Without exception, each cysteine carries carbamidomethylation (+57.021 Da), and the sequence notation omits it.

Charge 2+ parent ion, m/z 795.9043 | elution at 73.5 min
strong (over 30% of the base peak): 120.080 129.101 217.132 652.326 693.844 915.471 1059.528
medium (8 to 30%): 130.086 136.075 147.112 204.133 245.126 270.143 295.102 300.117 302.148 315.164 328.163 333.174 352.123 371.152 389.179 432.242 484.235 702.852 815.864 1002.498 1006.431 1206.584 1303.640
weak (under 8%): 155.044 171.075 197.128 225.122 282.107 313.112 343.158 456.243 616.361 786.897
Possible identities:
1) VSTPFGSPSDALVEGK (very high)
Elemental formula: C70H111N17O25
Cleavages seen: 11 of 15
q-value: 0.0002
Precursor neutral mass: 1589.794 Da
Assignments: 147.112 (y1); 204.133 (y2); 333.174 (y3); 432.242 (y4); 616.361 (y6); 915.471 (y9); 1002.498 (y10); 1059.528 (y11); 1206.584 (y12); 1303.640 (y13); 652.326 (y13^2); 702.852 (y14^2); 129.101 (y1-H2O); 130.086 (y1-NH3); 315.164 (y3-H2O); 693.844 (y14-H2O^2); 270.143 (b3-H2O); 786.897 (parent-H2O^2); 217.132 (int PF-CO); 245.126 (int PF); 282.107 (int PSD-H2O); 300.117 (int PSD); 302.148 (int PFG); 371.152 (int PSDA); 389.179 (int PFGS); 484.235 (int PSDAL); 120.080 (Imm-F)

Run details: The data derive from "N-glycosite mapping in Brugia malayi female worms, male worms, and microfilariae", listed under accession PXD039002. The sample material stems from Brugia malayi. Conditions of this sample: material: whole worms; time: adult female; treatment: PNGase F deglycosylation in 18O water; extract: total tryptic peptides (no enrichment). Enzyme: trypsin. Spectra from Q Exactive, fragmentation method HCD.